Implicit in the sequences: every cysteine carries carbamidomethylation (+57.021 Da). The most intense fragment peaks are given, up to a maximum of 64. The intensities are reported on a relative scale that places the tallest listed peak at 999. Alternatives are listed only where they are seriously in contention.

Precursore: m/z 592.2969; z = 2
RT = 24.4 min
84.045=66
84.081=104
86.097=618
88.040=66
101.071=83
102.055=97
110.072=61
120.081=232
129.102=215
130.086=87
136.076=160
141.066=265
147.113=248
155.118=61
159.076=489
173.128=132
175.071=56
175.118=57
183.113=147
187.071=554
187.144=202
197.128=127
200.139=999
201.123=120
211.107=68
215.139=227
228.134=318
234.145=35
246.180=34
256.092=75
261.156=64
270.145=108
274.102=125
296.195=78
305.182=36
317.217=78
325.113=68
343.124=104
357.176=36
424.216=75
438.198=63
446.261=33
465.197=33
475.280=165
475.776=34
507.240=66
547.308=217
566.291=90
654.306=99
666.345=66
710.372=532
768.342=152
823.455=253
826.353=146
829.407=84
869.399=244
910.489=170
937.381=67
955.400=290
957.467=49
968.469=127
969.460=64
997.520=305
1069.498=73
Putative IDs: {"GESSLYTEAVK": 0.99}
Chemical formula: C51H82N12O20 | Precursor mass error: +2.0 ppm | Organism: Psylliodes chrysocephalus | Precursor neutral mass: 1182.579 Da
Ion assignments: imm. E-H2O at 84.045, imm. K-NH3 at 84.081, imm. L/I at 86.097, imm. E at 102.055, y1-H2O at 129.102, y1-NH3 at 130.086, imm. Y at 136.076, y1 at 147.113, a2 at 159.076, internal SL-CO at 173.128, internal SS at 175.071, internal SL-H2O at 183.113, b2 at 187.071, internal SL at 201.123, y2 at 246.180, b3-H2O at 256.092, b3 at 274.102, y3 at 317.217, b4-H2O at 343.124, y4 at 446.261, internal YTEA at 465.197, y5 at 547.308, y6 at 710.372, y7 at 823.455, y8 at 910.489, y9 at 997.520

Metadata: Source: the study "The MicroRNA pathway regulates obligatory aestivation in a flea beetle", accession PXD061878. Material from Psylliodes chrysocephalus was analysed. Conditions of this sample: material: whole body, adult females (pool of 4). Protein cleavage by trypsin. MS instrument: Q Exactive | fragmentation: HCD.